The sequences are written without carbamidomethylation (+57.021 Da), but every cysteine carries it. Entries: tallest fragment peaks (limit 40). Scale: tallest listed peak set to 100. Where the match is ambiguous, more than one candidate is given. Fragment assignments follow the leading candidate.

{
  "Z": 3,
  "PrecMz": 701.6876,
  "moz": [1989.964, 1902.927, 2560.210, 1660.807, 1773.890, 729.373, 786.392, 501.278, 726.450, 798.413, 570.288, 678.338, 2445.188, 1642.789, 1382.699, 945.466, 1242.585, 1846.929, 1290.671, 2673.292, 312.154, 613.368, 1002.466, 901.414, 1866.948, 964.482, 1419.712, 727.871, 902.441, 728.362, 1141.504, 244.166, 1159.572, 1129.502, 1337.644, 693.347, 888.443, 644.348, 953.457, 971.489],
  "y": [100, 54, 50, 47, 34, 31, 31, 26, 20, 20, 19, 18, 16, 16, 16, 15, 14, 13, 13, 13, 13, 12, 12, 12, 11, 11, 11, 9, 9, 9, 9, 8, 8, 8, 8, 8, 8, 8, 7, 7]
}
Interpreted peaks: {"b3-18": 312.15, "y11^2+": 644.35, "y14-18": 1642.79, "y14": 1660.81, "y15": 1773.89, "y16": 1902.93, "y17": 1989.96}
Best candidate: ISELS[Formyl]EEQIDTLRDEVAK
Certainty: doubtful

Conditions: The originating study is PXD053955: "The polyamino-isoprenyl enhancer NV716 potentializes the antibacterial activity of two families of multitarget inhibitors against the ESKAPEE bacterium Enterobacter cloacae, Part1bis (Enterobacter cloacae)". The sample comes from Enterobacter cloacae. Recorded for this sample: strain: ATCC 23355; material: cell lysate; extract: streptavidin enrichment of click-labelled proteins. Protease for the digest: trypsin. Data were collected on Q Exactive Plus. Fragments with a clear isotope pattern were recalculated as singly charged ions.